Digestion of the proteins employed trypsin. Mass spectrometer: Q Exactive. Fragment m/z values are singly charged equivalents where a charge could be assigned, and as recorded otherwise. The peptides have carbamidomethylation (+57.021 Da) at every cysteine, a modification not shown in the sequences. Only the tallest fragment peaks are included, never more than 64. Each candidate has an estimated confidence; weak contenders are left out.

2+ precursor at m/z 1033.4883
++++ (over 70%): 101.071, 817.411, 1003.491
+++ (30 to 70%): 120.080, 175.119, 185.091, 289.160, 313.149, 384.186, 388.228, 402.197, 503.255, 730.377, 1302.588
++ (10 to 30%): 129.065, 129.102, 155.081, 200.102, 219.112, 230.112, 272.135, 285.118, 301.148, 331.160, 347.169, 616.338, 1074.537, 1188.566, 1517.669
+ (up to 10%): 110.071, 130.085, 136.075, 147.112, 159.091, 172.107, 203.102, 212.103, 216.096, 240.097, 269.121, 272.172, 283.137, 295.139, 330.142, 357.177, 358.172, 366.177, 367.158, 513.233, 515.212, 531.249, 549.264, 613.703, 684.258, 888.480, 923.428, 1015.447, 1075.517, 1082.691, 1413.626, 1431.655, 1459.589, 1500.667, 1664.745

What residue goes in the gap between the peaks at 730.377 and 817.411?
The gap is 87.034, which matches serine (S), residue mass 87.032.

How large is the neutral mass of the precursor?
2064.962 Da, the result of (m/z minus 1.00728) times 2.

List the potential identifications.
TTQAFSQNNAWSNLDVNR (prob. 0.99)

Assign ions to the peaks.
y1+ (175.119), y2+ (289.160), y3+ (388.228), y4+ (503.255), y5+ (616.338), y6+ (730.377), y7+ (817.411), y8+ (1003.491), y9+ (1074.537), y10+ (1188.566), b2+ (203.102), b3+ (331.160), b4+ (402.197), b5+ (549.264), y2-NH3+ (272.135), y12-NH3+ (1413.626), y13-NH3+ (1500.667), y16-H2O++ (923.428), b2-H2O+ (185.091), b3-H2O+ (313.149), b4-H2O+ (384.186), b5-H2O+ (531.249), internal QA-CO (172.107), internal QA (200.102), internal TQ-H2O (212.103), internal SQ (216.096), internal AF (219.112), internal TQ (230.112), internal TQA-H2O (283.137), internal TQA (301.148), internal SQN (330.142), internal QAF (347.169), Q immonium (101.071), F immonium (120.080), W immonium (159.091)

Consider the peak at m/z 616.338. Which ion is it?
For m/z 616.338, the assignment is y5+: the last 5 residues (LDVNR), charge 1+.

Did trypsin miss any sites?
There are none.